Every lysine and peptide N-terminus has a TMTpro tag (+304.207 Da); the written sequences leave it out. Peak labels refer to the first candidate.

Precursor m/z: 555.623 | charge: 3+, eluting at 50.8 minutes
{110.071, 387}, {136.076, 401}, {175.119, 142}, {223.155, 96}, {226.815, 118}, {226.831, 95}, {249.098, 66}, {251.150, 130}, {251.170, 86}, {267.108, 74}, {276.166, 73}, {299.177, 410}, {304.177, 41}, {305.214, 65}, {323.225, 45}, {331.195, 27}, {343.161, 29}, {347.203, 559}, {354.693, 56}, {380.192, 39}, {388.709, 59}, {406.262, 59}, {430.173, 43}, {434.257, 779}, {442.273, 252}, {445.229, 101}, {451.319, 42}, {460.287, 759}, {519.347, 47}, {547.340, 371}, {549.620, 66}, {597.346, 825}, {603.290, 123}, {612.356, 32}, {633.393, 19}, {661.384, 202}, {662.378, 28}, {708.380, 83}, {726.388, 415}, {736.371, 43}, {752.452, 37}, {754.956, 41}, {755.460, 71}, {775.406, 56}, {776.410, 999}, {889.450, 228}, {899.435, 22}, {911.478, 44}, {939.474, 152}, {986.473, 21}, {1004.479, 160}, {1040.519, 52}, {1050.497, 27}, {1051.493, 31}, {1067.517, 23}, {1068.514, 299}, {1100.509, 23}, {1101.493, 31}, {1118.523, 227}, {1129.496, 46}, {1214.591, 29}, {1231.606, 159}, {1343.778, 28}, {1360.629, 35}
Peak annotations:
immonium H: 110.07
immonium Y: 136.08
y1: 175.12
internal HL-CO: 223.16
internal EH-H2O: 249.10
internal HL: 251.15
internal EH: 267.11
y2: 276.17
y5^2+: 299.18
whole tag: 305.21
internal IND: 343.16
y3: 347.20
y6-H2O^2+: 354.69
internal EHL: 380.19
a1: 406.26
internal YEH: 430.17
b1: 434.26
y4-H2O: 442.27
y7^2+: 445.23
y4: 460.29
a2: 519.35
b2: 547.34
p-H2O^3+: 549.62
y5: 597.35
b7^2+: 603.29
a3: 633.39
b3: 661.38
y6-H2O: 708.38
y6: 726.39
b4: 776.41
y7: 889.45
a5: 911.48
b5: 939.47
y8-H2O: 986.47
y8: 1004.48
a6: 1040.52
b6-H2O: 1050.50
b6-NH3: 1051.49
b6: 1068.51
y9-H2O: 1100.51
y9-NH3: 1101.49
y9: 1118.52
y10: 1231.61
Assignment: EINDYEHLATR
Certainty: 99%
Modifications: only the fixed ones
Explained intensity: 90%
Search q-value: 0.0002
Organism: Bdellovibrio bacteriovorus
Measured neutral mass: 1663.847 Da
Order not shown by the fragments: none

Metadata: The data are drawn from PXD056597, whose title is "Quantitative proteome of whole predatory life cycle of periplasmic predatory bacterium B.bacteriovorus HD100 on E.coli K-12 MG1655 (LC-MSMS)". Material from Bdellovibrio bacteriovorus HD100 was analysed. Sample details: strain: HD100 and K-12 MG1655; material: cell pellet; genotype: wild type; medium: Ca/HEPES buffer. Protease: trypsin. The data come from Orbitrap Fusion Lumos.